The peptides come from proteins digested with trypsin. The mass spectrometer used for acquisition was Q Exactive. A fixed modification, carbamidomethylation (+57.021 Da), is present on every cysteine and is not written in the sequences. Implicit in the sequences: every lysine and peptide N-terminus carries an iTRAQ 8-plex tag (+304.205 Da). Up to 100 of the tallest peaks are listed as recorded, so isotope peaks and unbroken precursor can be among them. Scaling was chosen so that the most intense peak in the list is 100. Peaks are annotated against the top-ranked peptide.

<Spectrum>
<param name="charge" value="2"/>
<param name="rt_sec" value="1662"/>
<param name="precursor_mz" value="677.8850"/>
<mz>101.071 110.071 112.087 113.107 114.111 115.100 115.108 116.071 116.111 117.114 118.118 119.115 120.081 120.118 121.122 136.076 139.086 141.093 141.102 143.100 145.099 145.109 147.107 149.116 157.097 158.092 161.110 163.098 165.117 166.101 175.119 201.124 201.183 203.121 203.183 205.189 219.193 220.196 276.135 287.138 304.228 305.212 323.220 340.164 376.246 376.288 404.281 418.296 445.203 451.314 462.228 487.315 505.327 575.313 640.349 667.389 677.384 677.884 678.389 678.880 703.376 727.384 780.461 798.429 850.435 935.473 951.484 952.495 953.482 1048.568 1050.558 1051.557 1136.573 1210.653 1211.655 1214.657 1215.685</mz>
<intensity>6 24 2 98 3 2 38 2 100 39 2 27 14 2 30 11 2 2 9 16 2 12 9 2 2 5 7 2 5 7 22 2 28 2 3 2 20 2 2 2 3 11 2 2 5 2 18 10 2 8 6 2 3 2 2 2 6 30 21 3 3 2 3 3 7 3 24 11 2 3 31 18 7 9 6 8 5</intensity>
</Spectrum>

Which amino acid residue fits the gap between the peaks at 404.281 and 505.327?
Gap: 101.046 | Match: threonine (T) | Residue mass: 101.048

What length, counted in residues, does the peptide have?
9 residues in total.

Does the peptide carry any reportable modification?
No, nothing to report.

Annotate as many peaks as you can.
immonium Q 101.071, immonium R-17 112.087, reporter ion 113.107, reporter ion 114.111, reporter ion 115.108, reporter ion 116.111, reporter ion 117.114, reporter ion 118.118, reporter ion 119.115, reporter ion 120.118, reporter ion 121.122, y(1)-17 158.092, y(1) 175.119, y(2)-17 287.138, intact tag 305.212, a(1) 376.288, b(1) 404.281, y(4)-17 445.203, y(4) 462.228, b(2)-18 487.315, b(2) 505.327, y(5) 575.313, parent^2 677.884, parent^2 M+1 678.389, y(6) 703.376, b(4) 780.461, y(7) 850.435, y(8) 951.484, y(8) M+1 952.495

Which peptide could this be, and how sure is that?
VTFQLSAER 99%

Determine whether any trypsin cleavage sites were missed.
None present.

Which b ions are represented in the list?
b1, b2 and b4.